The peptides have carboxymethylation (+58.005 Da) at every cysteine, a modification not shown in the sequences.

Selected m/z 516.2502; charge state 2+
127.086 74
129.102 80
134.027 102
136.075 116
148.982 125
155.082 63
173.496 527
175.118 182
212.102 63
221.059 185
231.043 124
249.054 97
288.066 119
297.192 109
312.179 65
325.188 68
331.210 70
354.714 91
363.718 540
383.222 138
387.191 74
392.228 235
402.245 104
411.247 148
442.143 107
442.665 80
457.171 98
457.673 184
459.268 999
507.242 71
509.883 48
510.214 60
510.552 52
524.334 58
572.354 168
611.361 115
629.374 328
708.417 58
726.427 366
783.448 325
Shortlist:
  CSGPGLGAGVR [99%]
PTMs: only the fixed ones
Molecular formula: C41H70N14O15S
Monoisotopic mass: 1030.4866 Da
Share of listed intensity explained: 66%
Bonds covered: 8 of 10
What each peak is:
127.086 74 int(GP-CO)
129.102 80 none
134.027 102 a1
136.075 116 none
148.982 125 none
155.082 63 int(GP)
173.496 527 none
175.118 182 y1
212.102 63 int(GPG)
221.059 185 a2
231.043 124 b2-H2O
249.054 97 b2
288.066 119 b3-H2O
297.192 109 none
312.179 65 none
325.188 68 int(GPGL)
331.210 70 y3
354.714 91 none
363.718 540 y8++
383.222 138 none
387.191 74 none
392.228 235 y9++
402.245 104 y4
411.247 148 none
442.143 107 b5-H2O
442.665 80 none
457.171 98 none
457.673 184 none
459.268 999 y5
507.242 71 precursor-H2O++
509.883 48 none
510.214 60 none
510.552 52 none
524.334 58 none
572.354 168 y6
611.361 115 none
629.374 328 y7
708.417 58 none
726.427 366 y8
783.448 325 y9

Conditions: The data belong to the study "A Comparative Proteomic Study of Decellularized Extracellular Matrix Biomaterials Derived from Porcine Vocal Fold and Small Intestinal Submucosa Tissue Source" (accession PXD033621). Source species: Sus scrofa. Experimental condition: material: vocal fold; treatment: native (not decellularized). Digest: trypsin. Instrument used: Orbitrap Fusion.